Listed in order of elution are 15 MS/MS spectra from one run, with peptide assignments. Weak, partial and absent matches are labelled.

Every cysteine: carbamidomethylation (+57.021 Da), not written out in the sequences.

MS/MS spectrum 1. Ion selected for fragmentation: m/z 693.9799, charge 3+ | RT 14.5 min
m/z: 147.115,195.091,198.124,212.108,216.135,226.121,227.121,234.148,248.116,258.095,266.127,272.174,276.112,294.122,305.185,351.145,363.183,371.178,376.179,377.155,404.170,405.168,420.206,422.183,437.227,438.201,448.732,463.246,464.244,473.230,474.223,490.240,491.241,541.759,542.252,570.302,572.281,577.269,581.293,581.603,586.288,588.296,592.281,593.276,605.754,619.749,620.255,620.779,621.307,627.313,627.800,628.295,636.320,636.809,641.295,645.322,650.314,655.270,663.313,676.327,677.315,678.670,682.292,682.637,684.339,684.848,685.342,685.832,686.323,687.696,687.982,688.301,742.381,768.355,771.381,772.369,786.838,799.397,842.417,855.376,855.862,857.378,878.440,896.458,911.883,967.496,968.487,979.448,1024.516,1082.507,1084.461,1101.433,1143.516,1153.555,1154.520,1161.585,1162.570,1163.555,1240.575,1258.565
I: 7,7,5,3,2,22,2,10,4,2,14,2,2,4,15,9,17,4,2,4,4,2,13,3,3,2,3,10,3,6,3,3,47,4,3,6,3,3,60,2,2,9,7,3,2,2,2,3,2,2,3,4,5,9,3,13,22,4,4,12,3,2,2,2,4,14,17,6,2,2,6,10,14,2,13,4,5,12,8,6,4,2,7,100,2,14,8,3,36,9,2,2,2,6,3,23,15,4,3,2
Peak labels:
| m/z | ion |
|---|---|
| 272.17 | y2 +PR |
| 570.30 | y5 +PSN |
| 684.34 | y6 +N |
| 771.38 | y7 +S |
| 842.42 | y8 +A |
| 490.24 | y9 2+ +H |
| 663.31 | y12 2+ +VSC |
| 786.84 | y14 2+ +SC |
| 855.38 | y15 2+ +H |
| 258.10 | b2 +CP |
| 371.18 | b3 +L |
| 1101.43 | b9 |
| 619.75 | b10 2+ +H |
| 655.27 | b11 2+ +A |
| 577.27 | b5-H2O |
| 687.98 | precursor-H2O 3+ |
| 688.30 | precursor-NH3 3+ |
| 620.26 | b10 2+ isotope |
Leading candidate: CPLHSCVSCHASNPSNPR
Confidence: 90%
Elemental formula: C82H130N30O28S3; Residues the ladder does not order: C1-P2, S5-C6, V7-C9, P14-N16, P17-R18

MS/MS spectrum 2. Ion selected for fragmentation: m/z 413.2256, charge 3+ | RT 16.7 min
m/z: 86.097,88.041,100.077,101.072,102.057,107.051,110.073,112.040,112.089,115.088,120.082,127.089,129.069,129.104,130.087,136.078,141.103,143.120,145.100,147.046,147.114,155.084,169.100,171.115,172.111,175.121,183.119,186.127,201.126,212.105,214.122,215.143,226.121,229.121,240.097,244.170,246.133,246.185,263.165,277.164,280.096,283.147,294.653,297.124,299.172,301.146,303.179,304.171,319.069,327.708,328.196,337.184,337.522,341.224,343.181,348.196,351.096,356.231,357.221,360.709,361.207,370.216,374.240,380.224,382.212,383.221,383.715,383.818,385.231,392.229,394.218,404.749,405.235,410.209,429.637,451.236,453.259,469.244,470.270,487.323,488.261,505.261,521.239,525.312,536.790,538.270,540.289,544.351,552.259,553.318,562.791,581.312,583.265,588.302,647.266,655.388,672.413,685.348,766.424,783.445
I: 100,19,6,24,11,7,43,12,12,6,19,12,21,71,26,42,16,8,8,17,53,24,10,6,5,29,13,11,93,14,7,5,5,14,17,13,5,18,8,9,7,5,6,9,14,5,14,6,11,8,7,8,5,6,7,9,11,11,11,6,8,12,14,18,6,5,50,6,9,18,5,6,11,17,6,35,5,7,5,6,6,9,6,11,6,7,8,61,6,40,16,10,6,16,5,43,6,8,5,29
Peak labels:
| m/z | ion |
|---|---|
| 175.12 | y1 +R |
| 304.17 | y2 +E |
| 451.24 | y3 +F |
| 226.12 | y3 2+ |
| 588.30 | y4 +H |
| 294.65 | y4 2+ |
| 685.35 | y5 +P |
| 343.18 | y5 2+ |
| 562.79 | y9 2+ |
| 229.12 | b2 +ID |
| 385.23 | b3 +R |
| 553.32 | b5 +PA |
| 277.16 | b5 2+ |
| 394.22 | b7 2+ +PH |
| 201.13 | a2 |
| 357.22 | a3 |
| 86.10 | Imm-L/I |
| 88.04 | Imm-D |
| 102.06 | Imm-E |
| 110.07 | Imm-H |
| 112.09 | Imm-R-NH3 |
| 120.08 | Imm-F |
Leading candidate: IDRPAPHFER
Confidence: 70%
Other possibilities: something else, 30%

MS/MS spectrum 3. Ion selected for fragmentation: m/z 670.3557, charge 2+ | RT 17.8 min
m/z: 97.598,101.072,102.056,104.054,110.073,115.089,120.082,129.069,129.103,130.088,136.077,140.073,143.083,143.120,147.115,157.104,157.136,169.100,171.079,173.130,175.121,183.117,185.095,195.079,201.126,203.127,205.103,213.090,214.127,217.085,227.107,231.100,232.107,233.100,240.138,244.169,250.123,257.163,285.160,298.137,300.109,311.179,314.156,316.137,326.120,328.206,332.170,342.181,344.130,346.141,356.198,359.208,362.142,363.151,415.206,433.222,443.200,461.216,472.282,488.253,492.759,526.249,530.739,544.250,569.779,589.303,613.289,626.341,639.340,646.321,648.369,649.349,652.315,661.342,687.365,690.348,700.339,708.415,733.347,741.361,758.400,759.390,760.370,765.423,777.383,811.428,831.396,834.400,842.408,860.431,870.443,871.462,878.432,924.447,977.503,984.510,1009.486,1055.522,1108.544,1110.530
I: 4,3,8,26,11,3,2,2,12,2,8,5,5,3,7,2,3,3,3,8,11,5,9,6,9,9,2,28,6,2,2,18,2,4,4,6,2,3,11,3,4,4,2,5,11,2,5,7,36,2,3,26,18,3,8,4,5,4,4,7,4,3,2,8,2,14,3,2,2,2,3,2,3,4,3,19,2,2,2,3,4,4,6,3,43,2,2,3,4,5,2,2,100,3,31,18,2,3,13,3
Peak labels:
| m/z | ion |
|---|---|
| 147.12 | y1 +K |
| 472.28 | y4 +PVE |
| 687.37 | y7 +GAS |
| 758.40 | y8 +A |
| 984.51 | y10 +PE |
| 492.76 | y10 2+ |
| 143.08 | b2 +AA |
| 285.16 | b4 +AA |
| 356.20 | b5 +A |
| 129.10 | y1-H2O |
| 130.09 | y1-NH3 |
| 870.44 | y9-NH3 |
| 115.09 | a2 |
| 257.16 | a4 |
| 661.34 | precursor-H2O 2+ |
| 102.06 | Imm-E |
Leading candidate: AAAAAPEAGASPVEK
Confidence: 70%
Other possibilities: something else, 30%

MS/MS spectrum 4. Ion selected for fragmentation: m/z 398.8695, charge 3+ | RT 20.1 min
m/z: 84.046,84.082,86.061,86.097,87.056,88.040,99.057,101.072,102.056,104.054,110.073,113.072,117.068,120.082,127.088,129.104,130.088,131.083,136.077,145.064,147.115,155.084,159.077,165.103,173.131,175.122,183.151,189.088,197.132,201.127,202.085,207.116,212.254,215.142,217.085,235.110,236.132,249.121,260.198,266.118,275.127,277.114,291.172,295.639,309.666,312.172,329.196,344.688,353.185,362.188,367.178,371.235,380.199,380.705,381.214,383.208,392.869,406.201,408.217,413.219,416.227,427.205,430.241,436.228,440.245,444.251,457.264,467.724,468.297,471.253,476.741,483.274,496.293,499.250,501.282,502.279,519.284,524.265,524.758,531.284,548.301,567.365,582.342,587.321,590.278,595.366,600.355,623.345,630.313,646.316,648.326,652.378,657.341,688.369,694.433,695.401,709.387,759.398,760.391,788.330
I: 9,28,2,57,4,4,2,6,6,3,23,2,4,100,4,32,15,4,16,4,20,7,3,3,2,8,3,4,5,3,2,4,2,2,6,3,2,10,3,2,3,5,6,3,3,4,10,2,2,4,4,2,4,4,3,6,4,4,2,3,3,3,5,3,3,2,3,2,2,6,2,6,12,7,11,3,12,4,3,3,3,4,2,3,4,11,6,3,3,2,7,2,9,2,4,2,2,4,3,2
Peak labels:
| m/z | ion |
|---|---|
| 147.12 | y1 +K |
| 260.20 | y2 +L |
| 623.35 | y5 +SEF |
| 312.17 | y5 2+ |
| 760.39 | y6 +H |
| 380.71 | y6 2+ |
| 416.23 | y7 2+ +A |
| 524.27 | y9 2+ +SE |
| 235.11 | b2 +FS |
| 788.33 | b7 |
| 129.10 | y1-H2O |
| 130.09 | y1-NH3 |
| 519.28 | y4-NH3 |
| 207.12 | a2 |
| 392.87 | precursor-H2O 3+ |
| 84.05 | Imm-E-H2O |
| 84.08 | Imm-K-NH3 |
| 86.10 | Imm-L/I |
| 102.06 | Imm-E |
| 110.07 | Imm-H |
| 120.08 | Imm-F |
Leading candidate: FSEAHSEFLK
Confidence: 90%
Elemental formula: C55H79N13O17; Residues the ladder does not order: S6-E7

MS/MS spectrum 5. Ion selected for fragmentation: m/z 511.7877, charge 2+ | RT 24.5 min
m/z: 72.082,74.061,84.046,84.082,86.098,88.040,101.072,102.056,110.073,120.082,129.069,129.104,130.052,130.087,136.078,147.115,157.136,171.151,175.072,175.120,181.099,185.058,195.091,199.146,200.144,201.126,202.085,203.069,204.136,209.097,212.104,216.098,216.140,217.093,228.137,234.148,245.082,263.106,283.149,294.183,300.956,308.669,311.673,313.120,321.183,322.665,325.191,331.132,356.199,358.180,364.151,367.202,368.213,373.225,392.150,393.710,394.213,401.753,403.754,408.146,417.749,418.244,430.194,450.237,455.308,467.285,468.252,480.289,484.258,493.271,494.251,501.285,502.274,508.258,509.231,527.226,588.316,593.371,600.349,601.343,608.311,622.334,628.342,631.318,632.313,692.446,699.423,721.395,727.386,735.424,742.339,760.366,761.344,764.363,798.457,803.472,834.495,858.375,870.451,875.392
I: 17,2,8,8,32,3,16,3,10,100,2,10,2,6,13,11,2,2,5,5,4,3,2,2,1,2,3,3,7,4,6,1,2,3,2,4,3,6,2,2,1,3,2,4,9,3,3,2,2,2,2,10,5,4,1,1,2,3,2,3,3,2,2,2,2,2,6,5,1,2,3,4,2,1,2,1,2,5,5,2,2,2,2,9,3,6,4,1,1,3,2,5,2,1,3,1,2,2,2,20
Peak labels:
| m/z | ion |
|---|---|
| 147.12 | y1 +K |
| 204.14 | y2 +G |
| 367.20 | y3 +Y |
| 480.29 | y4 +I |
| 593.37 | y5 +I |
| 692.45 | y6 +V |
| 203.07 | b2 +DS |
| 331.13 | b3 +Q |
| 430.19 | b4 +V |
| 129.10 | y1-H2O |
| 130.09 | y1-NH3 |
| 803.47 | y7-NH3 |
| 185.06 | b2-H2O |
| 313.12 | b3-H2O |
| 88.04 | a1 |
| 175.07 | a2 |
| 72.08 | Imm-V |
| 84.05 | Imm-Q-NH3 |
| 84.08 | Imm-K-NH3 |
| 86.10 | Imm-L/I |
| 101.07 | Imm-Q |
| 136.08 | Imm-Y |
Leading candidate: DSQVIIYGK
Confidence: 99%
Elemental formula: C46H75N11O15; Residues the ladder does not order: D1-S2

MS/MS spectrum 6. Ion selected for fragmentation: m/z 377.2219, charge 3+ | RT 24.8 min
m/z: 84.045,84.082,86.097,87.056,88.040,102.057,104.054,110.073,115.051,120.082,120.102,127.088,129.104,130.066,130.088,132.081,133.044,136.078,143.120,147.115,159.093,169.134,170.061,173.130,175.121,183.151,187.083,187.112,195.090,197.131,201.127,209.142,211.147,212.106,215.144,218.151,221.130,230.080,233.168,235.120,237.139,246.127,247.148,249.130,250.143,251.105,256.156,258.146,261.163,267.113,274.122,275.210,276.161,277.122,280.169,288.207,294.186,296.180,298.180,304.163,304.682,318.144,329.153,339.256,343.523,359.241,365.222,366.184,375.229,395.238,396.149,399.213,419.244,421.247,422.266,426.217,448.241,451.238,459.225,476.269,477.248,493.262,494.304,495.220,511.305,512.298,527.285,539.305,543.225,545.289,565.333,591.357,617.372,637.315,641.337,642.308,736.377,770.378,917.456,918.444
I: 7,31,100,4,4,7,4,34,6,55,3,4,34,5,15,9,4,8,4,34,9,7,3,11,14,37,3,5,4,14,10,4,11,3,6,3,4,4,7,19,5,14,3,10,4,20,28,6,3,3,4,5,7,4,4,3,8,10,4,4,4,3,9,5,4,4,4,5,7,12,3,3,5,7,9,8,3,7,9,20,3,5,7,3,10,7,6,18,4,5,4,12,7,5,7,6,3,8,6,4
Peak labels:
| m/z | ion |
|---|---|
| 147.12 | y1 +K |
| 294.19 | y2 +F |
| 395.24 | y3 +T |
| 494.30 | y4 +V |
| 591.36 | y5 +P |
| 296.18 | y5 2+ |
| 426.22 | b4 |
| 539.31 | b5 +I |
| 129.10 | y1-H2O |
| 130.09 | y1-NH3 |
| 511.31 | a5 |
| 565.33 | precursor 2+ |
| 280.17 | int PVT-H2O |
| 298.18 | int PVT |
| 84.08 | Imm-K-NH3 |
| 86.10 | Imm-L/I |
| 88.04 | Imm-D |
| 120.08 | Imm-F |
Leading candidate: GDRPIPVTFK
Confidence: 90%
Elemental formula: C52H84N14O14; Residues the ladder does not order: G1-P4

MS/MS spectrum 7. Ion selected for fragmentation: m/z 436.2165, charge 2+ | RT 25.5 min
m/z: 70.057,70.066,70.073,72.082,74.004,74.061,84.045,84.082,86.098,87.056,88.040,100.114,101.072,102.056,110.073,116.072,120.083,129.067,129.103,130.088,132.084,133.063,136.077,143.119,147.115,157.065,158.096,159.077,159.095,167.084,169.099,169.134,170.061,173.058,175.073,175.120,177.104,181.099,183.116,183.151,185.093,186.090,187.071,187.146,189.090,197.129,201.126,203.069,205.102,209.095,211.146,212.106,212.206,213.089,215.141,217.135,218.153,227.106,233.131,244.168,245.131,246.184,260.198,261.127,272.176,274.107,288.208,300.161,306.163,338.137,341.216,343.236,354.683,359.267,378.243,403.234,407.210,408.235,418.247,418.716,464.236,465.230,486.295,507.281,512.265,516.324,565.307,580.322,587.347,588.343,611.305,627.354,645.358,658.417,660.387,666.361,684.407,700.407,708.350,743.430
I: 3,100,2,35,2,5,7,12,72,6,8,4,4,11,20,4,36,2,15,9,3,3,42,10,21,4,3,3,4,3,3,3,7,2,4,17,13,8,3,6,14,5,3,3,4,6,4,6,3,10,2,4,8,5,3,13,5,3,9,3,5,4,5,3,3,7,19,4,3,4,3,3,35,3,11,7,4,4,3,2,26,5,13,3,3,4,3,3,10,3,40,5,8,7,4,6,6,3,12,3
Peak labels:
| m/z | ion |
|---|---|
| 175.12 | y1 +R |
| 306.16 | y2 +M |
| 407.21 | y3 +T |
| 464.24 | y4 +G |
| 611.31 | y5 +F |
| 708.35 | y6 +P |
| 354.68 | y6 2+ |
| 261.13 | b2 +YP |
| 158.10 | y1-NH3 |
| 233.13 | a2 |
| 70.07 | Imm-P |
| 74.06 | Imm-T |
| 120.08 | Imm-F |
| 136.08 | Imm-Y |
Leading candidate: YPFGTMR
Confidence: 99%
Elemental formula: C40H58N10O10S; Residues the ladder does not order: none

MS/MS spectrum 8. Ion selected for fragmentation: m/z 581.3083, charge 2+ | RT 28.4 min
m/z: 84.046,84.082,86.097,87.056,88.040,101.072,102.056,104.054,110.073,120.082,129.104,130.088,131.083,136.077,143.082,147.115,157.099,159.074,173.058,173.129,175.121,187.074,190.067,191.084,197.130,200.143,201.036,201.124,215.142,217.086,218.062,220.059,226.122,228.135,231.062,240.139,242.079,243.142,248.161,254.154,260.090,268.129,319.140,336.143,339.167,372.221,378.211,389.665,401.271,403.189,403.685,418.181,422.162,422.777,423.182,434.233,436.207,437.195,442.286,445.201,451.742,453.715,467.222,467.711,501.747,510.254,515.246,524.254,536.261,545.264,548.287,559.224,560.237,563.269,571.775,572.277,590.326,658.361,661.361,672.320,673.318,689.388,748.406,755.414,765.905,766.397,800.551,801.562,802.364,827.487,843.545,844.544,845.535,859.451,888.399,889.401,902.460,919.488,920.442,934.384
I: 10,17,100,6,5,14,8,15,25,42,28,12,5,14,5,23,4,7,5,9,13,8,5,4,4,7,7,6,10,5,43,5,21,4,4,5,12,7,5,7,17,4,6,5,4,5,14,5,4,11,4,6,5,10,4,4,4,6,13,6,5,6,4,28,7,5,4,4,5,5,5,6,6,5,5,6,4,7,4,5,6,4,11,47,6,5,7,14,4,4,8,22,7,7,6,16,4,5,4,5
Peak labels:
| m/z | ion |
|---|---|
| 147.12 | y1 +K |
| 248.16 | y2 +T |
| 434.23 | y3 +W |
| 548.29 | y4 +N |
| 661.36 | y5 +L |
| 748.41 | y6 +S |
| 187.07 | b2 +EG |
| 129.10 | y1-H2O |
| 130.09 | y1-NH3 |
| 859.45 | y7-NH3 |
| 268.13 | b3-H2O |
| 102.06 | a1 |
| 159.07 | a2 |
| 84.05 | Imm-E-H2O |
| 84.08 | Imm-K-NH3 |
| 86.10 | Imm-L/I |
| 87.06 | Imm-N |
| 101.07 | Imm-Q |
Leading candidate: EGVQSLNWTK
Confidence: 85%
Other possibilities: something else, 15%
Elemental formula: C51H80N14O17; Residues the ladder does not order: E1-G2, V3-Q4

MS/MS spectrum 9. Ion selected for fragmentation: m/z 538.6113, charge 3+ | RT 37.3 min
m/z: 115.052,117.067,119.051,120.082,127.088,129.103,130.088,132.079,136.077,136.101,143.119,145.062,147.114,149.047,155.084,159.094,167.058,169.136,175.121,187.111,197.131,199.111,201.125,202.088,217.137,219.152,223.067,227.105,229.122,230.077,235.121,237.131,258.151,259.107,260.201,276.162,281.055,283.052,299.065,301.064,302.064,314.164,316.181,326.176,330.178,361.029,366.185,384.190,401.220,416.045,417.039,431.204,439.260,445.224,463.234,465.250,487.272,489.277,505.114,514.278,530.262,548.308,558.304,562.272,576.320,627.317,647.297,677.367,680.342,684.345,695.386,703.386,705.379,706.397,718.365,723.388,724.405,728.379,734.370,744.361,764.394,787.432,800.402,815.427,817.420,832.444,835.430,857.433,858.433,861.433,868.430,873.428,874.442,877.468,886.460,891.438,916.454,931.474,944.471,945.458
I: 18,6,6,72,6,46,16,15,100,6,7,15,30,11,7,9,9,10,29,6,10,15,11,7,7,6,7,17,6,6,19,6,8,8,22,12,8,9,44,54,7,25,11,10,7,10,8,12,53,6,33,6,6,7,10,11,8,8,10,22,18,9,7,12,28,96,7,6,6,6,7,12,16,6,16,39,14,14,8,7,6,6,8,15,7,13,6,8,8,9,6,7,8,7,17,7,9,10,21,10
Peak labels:
| m/z | ion |
|---|---|
| 175.12 | y1 +R |
| 401.22 | y3 +PE |
| 530.26 | y4 +E |
| 627.32 | y5 +P |
| 314.16 | y5 2+ |
| 728.38 | y6 +T |
| 891.44 | y7 +Y |
| 235.12 | b2 +HP |
| 463.23 | b4 +VE |
| 576.32 | b5 +I |
| 723.39 | b6 +F |
| 886.46 | b7 +Y |
| 384.19 | y3-NH3 |
| 873.43 | y7-H2O |
| 316.18 | b3-H2O |
| 445.22 | b4-H2O |
| 558.30 | b5-H2O |
| 705.38 | b6-H2O |
| 868.43 | b7-H2O |
| 326.18 | int PVE |
| 439.26 | int PVEI |
| 489.28 | int VEIF |
| 120.08 | Imm-F |
| 136.08 | Imm-Y |
Leading candidate: HPVEIFYTPEPER
Confidence: 99%
Elemental formula: C75H108N18O22; Residues the ladder does not order: H1-P2, V3-E4, P11-E12

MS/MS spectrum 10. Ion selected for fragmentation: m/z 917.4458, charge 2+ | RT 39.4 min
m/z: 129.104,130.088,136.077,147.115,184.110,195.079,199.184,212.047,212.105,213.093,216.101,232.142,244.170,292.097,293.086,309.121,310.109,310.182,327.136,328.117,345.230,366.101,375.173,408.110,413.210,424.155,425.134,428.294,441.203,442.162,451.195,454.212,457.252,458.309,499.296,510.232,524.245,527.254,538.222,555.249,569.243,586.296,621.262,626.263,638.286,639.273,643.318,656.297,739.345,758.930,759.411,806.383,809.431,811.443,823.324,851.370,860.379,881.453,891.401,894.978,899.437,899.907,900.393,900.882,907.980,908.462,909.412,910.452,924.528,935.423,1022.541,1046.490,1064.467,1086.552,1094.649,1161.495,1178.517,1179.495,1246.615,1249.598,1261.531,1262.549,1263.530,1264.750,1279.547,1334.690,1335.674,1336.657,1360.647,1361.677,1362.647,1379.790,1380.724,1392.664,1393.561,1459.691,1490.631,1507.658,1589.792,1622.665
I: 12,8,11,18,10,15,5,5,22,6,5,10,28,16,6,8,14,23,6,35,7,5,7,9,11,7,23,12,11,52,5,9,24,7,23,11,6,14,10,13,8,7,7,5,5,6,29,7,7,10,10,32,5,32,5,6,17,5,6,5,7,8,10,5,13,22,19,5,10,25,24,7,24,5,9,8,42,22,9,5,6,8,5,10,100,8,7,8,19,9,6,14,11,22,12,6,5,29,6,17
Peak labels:
| m/z | ion |
|---|---|
| 232.14 | y2 +GR |
| 345.23 | y3 +L |
| 458.31 | y4 +L |
| 1086.55 | y10 |
| 1246.62 | y11 +C |
| 1360.65 | y12 +N |
| 1459.69 | y13 +V |
| 375.17 | b4 |
Leading candidate: VSGMVNCNDDQGVLLGR
Confidence: 80%
Other possibilities: something else, 20%

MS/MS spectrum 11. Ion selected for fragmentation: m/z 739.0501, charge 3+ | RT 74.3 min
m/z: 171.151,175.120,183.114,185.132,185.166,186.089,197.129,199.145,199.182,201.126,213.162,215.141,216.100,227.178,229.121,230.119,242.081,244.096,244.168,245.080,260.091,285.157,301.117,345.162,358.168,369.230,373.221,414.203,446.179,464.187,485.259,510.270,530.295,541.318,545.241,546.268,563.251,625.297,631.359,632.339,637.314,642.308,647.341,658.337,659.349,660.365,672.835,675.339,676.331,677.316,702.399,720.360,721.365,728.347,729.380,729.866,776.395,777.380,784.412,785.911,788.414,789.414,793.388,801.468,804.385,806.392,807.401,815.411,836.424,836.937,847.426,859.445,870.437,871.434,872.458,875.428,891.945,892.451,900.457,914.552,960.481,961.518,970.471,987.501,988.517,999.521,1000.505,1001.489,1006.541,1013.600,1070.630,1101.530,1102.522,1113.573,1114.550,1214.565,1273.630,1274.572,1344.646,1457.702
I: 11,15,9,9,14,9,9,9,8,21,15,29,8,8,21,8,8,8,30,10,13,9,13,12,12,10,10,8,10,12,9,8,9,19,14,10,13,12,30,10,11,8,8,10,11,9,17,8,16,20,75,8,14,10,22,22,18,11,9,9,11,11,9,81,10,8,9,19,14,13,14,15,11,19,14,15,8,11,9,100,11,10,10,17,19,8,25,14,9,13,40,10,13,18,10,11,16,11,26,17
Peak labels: none
Leading candidate: unidentified

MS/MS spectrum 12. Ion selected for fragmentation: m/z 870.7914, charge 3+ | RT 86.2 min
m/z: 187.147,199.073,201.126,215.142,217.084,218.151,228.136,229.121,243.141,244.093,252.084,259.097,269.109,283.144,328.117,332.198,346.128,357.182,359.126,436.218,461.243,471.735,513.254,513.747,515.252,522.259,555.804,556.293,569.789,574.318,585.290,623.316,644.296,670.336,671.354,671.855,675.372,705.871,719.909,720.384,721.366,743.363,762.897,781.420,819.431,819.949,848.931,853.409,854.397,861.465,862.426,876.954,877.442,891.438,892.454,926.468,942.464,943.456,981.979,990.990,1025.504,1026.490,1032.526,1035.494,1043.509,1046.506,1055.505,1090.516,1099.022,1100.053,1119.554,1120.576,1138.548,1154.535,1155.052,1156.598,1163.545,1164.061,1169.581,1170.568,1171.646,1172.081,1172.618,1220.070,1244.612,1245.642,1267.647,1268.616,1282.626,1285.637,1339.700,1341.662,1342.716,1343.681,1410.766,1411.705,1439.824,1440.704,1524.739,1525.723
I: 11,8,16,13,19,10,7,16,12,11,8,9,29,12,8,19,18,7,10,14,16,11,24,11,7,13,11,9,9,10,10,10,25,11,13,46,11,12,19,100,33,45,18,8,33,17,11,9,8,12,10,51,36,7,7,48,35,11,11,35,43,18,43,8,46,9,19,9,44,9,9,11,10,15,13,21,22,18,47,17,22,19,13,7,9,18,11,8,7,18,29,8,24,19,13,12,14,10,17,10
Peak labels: none
Leading candidate: not identified

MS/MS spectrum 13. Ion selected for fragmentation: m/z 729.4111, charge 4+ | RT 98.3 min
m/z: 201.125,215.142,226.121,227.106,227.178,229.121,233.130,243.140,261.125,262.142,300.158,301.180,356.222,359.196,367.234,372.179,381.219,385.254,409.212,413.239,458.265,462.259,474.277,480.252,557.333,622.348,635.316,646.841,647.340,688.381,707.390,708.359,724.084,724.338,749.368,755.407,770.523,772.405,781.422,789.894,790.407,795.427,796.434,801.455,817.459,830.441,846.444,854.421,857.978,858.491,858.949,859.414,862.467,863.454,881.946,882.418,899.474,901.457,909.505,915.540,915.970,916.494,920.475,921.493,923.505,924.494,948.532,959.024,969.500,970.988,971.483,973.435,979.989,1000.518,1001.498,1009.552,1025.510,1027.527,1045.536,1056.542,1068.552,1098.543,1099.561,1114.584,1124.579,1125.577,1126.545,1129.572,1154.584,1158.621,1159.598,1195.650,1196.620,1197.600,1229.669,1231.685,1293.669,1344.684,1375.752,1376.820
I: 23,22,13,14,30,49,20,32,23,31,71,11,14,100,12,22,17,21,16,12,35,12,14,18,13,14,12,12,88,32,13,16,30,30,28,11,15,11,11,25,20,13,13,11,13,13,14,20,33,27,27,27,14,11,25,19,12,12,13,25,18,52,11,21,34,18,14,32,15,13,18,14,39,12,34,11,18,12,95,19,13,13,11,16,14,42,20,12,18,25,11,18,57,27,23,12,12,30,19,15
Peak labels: none
Leading candidate: unidentified

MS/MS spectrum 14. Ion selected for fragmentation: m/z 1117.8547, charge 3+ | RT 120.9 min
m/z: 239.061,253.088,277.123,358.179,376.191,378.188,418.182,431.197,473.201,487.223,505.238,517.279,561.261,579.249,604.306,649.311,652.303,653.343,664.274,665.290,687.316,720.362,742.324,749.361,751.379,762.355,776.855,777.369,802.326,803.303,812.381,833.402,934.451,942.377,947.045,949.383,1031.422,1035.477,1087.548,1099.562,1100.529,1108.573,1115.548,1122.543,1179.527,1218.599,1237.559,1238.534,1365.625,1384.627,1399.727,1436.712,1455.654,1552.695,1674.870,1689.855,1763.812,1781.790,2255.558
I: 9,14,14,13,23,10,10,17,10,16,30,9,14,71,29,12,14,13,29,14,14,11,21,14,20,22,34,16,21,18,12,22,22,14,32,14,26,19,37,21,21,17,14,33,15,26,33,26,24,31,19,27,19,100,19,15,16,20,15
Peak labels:
| m/z | ion |
|---|---|
| 517.28 | y4 |
| 762.36 | y6 +NM |
| 833.40 | y7 +A |
| 934.45 | y8 +T |
| 1035.48 | y9 +T |
| 1122.54 | y10 +S |
| 1237.56 | y11 +D |
| 1384.63 | y12 +F |
| 1455.65 | y13 +A |
| 1552.70 | y14 +P |
| 776.86 | y14 2+ |
| 812.38 | y15 2+ +A |
| 1781.79 | y17 +GT |
| 277.12 | b2 +EF |
| 376.19 | b3 +V |
| 505.24 | b4 +E |
| 604.31 | b5 +V |
| 751.38 | b6 +F |
| 1238.53 | b10 |
| 1763.81 | y17-H2O |
| 358.18 | b3-H2O |
| 487.22 | b4-H2O |
| 418.18 | int TANM |
| 431.20 | int PAFD |
Leading candidate: EFVEVFPM(ox)QDSGADGTAPAFDSTTANMNLDR at M+2
Confidence: 80%
Other possibilities: EFVEVFP(ox)MQDSGADGTAPAFDSTTANMNLDR at M+2, 10%

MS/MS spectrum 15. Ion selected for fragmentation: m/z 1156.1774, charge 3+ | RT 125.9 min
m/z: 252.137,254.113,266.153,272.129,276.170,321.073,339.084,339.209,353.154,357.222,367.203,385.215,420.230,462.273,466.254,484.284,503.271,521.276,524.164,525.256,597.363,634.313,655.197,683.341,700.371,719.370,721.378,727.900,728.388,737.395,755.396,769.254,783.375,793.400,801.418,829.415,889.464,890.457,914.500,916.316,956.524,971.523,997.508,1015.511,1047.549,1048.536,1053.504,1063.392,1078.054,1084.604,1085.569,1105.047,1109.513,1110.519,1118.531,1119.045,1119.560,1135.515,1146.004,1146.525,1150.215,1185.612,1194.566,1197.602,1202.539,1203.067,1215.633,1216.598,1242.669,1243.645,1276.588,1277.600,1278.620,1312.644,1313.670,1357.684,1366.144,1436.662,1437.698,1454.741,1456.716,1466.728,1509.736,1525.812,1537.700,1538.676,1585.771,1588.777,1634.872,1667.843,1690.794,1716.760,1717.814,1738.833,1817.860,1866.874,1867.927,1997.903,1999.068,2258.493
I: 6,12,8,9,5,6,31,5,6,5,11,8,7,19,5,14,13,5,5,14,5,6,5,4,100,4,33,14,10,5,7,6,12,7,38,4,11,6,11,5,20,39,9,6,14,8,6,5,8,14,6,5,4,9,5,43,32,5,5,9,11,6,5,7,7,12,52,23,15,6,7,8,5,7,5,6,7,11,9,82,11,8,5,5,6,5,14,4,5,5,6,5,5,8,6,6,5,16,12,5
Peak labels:
| m/z | ion |
|---|---|
| 339.08 | y2 +CC |
| 524.16 | y4 +GQ |
| 655.20 | y5 +M |
| 769.25 | y6 +N |
| 916.32 | y7 +F |
| 1063.39 | y8 +F |
| 272.13 | b3 +SPS |
| 385.22 | b4 +I |
| 484.28 | b5 +V |
| 597.36 | b6 +L |
| 1437.70 | b14 |
| 1110.52 | b20 2+ |
| 1146.00 | b21 2+ +A |
| 1202.54 | b22 2+ +L |
| 321.07 | y2-H2O |
| 254.11 | b3-H2O |
| 367.20 | b4-H2O |
Leading candidate: SPSIVLADADMEHAVEQCHEALFFNMGQCC
Confidence: 90%
Elemental formula: C145H220N40O49S5; Residues the ladder does not order: S1-S3, A7-A14, V15-E20, G27-Q28

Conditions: Sample organism: Homo sapiens. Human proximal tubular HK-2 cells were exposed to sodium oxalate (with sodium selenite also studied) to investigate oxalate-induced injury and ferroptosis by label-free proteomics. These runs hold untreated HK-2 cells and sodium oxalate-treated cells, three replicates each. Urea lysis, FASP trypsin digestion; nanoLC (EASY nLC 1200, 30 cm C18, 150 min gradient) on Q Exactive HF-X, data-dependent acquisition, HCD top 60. The sample: strain: HK-2; material: cells; treatment: sodium oxalate. Digestion: trypsin. The experiment used HCD for fragmentation.